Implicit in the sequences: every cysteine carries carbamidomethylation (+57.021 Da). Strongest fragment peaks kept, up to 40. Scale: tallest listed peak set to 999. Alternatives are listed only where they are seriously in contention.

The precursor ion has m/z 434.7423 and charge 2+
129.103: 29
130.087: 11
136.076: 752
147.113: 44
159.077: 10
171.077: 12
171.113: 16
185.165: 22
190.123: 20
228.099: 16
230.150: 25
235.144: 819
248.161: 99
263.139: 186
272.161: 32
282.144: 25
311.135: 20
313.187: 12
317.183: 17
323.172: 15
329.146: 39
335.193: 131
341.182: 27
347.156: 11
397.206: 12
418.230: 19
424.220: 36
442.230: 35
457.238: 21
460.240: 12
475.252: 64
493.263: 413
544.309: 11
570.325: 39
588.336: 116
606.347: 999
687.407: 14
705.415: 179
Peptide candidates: {"YVIGTSTK": "99%"}
Theoretical neutral mass: 867.4702 Da
Precursor error: -0.2 ppm
Matched intensity: 91%
Measured neutral mass: 867.470 Da
Stretches of unproven order: G4-T5
Labelled peaks:
129.103: 29 <y1-H2O>
130.087: 11 <y1-NH3>
136.076: 752 <immonium Y>
147.113: 44 <y1>
159.077: 10 <int(GT)>
171.077: 12 <n/a>
171.113: 16 <int(IG)>
185.165: 22 <n/a>
190.123: 20 <n/a>
228.099: 16 <n/a>
230.150: 25 <y2-H2O>
235.144: 819 <a2>
248.161: 99 <y2>
263.139: 186 <b2>
272.161: 32 <int(IGT)>
282.144: 25 <n/a>
311.135: 20 <n/a>
313.187: 12 <n/a>
317.183: 17 <y3-H2O>
323.172: 15 <n/a>
329.146: 39 <n/a>
335.193: 131 <y3>
341.182: 27 <n/a>
347.156: 11 <int(GTST)>
397.206: 12 <n/a>
418.230: 19 <y4-H2O>
424.220: 36 <n/a>
442.230: 35 <n/a>
457.238: 21 <n/a>
460.240: 12 <n/a>
475.252: 64 <y5-H2O>
493.263: 413 <y5>
544.309: 11 <n/a>
570.325: 39 <n/a>
588.336: 116 <y6-H2O>
606.347: 999 <y6>
687.407: 14 <y7-H2O>
705.415: 179 <y7>

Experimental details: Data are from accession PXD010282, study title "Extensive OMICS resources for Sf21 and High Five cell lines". Organisms in this study: Spodoptera frugiperda and Trichoplusia ni. Conditions of this sample: strain: High Five; material: cells; extract: tryptic peptides, high pH reversed-phase prefractionated; method: MaxQuant Andromeda peak list, HCD FTMS. Digestion: trypsin. The software merged each recognised isotope cluster into one peak at charge 1.